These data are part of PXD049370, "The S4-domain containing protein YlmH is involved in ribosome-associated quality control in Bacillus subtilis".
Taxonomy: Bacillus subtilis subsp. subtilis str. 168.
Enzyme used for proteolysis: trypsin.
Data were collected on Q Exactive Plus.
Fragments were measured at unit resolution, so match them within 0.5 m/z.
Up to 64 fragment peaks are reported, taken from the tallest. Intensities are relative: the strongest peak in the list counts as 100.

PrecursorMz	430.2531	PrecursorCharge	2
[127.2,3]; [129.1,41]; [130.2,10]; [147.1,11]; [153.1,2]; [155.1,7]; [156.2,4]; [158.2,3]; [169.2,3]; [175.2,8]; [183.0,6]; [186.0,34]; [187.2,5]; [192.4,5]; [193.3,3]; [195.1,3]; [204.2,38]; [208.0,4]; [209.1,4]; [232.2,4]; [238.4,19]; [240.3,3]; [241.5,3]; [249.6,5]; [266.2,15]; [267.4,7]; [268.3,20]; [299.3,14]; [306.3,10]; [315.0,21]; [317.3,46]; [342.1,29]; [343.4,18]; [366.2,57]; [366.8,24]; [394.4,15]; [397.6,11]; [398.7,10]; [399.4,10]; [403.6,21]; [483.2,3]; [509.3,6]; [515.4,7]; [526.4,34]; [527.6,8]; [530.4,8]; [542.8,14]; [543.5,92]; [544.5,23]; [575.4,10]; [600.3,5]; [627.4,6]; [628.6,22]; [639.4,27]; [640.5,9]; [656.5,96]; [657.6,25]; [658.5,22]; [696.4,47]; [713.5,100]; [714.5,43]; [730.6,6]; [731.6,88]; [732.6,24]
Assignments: 147.1: y1 +K | 204.2: y2 +G | 317.3: y3 +I | 575.4: y5 +EE | 731.6: y6 +R | 366.2: y6 2+ | 543.5: b4 | 656.5: b5 +I | 713.5: b6 +G | 299.3: y3-H2O | 268.3: b2-NH3 | 526.4: b4-NH3 | 639.4: b5-NH3 | 515.4: a4 | 544.5: b4 isotope | 640.5: b5-NH3 isotope | 657.6: b5 isotope | 714.5: b6 isotope | 732.6: y6 isotope
Sequences that fit:
1. KREEIGK | highly likely
Elemental formula: C36H66N12O12 | Precursor mass error: -0.8 ppm | Share of listed intensity explained: 60% | Bonds covered: 5 of 6 | Protein match: Uncharacterized protein YdcI (ydcI, O31489) | Protein's organism: Bacillus subtilis | Measured neutral mass: 858.492 Da | Residues the ladder does not order: none